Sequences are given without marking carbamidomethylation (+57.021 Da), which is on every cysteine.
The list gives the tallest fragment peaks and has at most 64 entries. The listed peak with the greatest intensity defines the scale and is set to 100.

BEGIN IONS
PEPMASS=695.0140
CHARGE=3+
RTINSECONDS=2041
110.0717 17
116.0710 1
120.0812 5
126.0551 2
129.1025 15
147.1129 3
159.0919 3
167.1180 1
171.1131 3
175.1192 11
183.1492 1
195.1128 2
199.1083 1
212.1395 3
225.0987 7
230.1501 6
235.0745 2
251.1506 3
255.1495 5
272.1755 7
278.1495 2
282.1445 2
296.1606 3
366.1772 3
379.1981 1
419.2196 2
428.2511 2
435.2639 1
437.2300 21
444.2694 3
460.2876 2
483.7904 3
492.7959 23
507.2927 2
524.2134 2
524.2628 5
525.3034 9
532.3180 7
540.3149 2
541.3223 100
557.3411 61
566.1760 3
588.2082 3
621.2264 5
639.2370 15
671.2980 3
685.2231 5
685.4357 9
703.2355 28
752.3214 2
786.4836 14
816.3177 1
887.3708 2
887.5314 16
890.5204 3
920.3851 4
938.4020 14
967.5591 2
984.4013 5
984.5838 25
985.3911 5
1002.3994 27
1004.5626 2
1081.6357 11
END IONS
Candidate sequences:
1. WLHSM[+15.9949]TDDPPTTKPLTAR, 99%
PTMs: oxidation on M5; Chemical formula: C91H143N25O29S; Error: -0.1 ppm; Explained intensity: 78%; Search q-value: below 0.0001; Source protein: NADH dehydrogenase [ubiquinone] 1 alpha subcomplex subunit 12 (NDUFA12, Q9UI09); Residues: 89-106; Species: Homo sapiens; Neutral mass: 2082.020 Da; Residues whose order the peaks leave open: W1-H3, T6-D7, L15-A17
Annotated peaks:
* 175.1192 = y1
* 460.2876 = y4
* 557.3411 = y5
* 685.4357 = y6
* 786.4836 = y7
* 887.5314 = y8
* 444.2694 = y8(2+)
* 984.5838 = y9
* 492.7959 = y9(2+)
* 1081.6357 = y10
* 541.3223 = y10(2+)
* 437.2300 = b3
* 524.2628 = b4
* 671.2980 = b5
* 887.3708 = b7
* 1002.3994 = b8
* 540.3149 = y5-NH3
* 435.2639 = y8-H2O(2+)
* 967.5591 = y9-NH3
* 483.7904 = y9-H2O(2+)
* 532.3180 = y10-H2O(2+)
* 419.2196 = b3-H2O
* 938.4020 = b8-CH4SO
* 272.1755 = a2
* 167.1180 = internal PP-CO
* 171.1131 = internal PT-CO
* 195.1128 = internal PP
* 199.1083 = internal PT
* 212.1395 = internal TK-H2O
* 225.0987 = internal HS
* 230.1501 = internal TK
* 235.0745 = internal SM[+15.9949]
* 251.1506 = internal LH
* 278.1495 = internal PPT-H2O
* 296.1606 = internal PPT
* 428.2511 = internal PTTK
* 525.3034 = internal PPTTK
* 110.0717 = H immonium
* 159.0919 = W immonium

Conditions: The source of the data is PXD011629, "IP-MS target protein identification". Experimental condition: material: SDS-PAGE gel band of immunoprecipitate; treatment: immunoprecipitation with monoclonal antibody; extract: antibody pull-down, in-gel digest. Proteins were proteolysed with trypsin. Ion dissociation was performed by HCD.